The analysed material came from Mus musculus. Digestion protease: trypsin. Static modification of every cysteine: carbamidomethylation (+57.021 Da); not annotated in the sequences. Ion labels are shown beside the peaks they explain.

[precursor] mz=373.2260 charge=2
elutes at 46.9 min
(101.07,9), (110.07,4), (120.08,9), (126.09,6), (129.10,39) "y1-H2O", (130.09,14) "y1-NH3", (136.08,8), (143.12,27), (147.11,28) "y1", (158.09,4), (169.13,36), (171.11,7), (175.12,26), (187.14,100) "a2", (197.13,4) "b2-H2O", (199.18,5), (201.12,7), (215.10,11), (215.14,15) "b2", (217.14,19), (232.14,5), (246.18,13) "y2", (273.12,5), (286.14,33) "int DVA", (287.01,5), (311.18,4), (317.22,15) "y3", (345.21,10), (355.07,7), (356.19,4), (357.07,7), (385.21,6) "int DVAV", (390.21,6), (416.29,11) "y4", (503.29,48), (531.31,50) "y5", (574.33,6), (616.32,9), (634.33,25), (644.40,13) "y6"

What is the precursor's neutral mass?
The neutral mass is 744.437 Da, from (m/z − 1.00728) × 2.

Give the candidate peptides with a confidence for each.
TLDVAVK (99%)

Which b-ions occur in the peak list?
b2.

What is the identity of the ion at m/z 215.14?
The peak at m/z 215.14 belongs to b2, i.e. the first 2 residues (TL), charge 1+.